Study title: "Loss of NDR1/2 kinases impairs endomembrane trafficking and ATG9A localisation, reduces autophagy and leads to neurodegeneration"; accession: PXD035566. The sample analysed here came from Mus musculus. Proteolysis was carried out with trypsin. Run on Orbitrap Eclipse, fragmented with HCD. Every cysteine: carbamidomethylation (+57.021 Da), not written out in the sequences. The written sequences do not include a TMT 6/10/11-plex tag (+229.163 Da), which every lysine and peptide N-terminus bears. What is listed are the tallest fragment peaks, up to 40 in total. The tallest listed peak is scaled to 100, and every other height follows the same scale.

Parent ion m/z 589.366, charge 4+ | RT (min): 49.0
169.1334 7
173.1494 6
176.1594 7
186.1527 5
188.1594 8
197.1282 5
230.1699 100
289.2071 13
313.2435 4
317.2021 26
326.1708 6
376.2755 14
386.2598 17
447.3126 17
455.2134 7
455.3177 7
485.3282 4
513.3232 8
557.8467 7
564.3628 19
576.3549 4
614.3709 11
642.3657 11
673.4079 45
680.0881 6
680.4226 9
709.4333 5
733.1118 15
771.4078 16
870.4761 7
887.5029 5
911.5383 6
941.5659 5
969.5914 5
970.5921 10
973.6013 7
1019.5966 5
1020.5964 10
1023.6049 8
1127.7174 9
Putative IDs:
1) SPVEEVKPKPEAK, 0.99
Mods: only the fixed ones
Calculated monoisotopic mass: 2353.4392 Da
Share of listed intensity explained: 77%
Bond coverage: 10 of 12
From protein: Neurofilament medium polypeptide (Nefm, P08553)
Residues: 610-622
Neutral mass: 2353.435 Da
Interpreted peaks: 169.1334 (PV-CO internal), 197.1282 (PV internal), 230.1699 (whole tag), 289.2071 (a1+), 317.2021 (b1+), 326.1708 (PVE internal), 376.2755 (y1+), 386.2598 (a2+), 447.3126 (y2+), 455.2134 (PVEE internal), 455.3177 (KP internal), 485.3282 (a3+), 513.3232 (b3+), 564.3628 (y6++), 576.3549 (y3+), 614.3709 (b7++), 642.3657 (b4+), 673.4079 (y4+), 680.0881 (y12+++), 680.4226 (y12+++ iso1), 771.4078 (b5+), 870.4761 (b6+), 911.5383 (PVEEVK internal), 1127.7174 (y6+)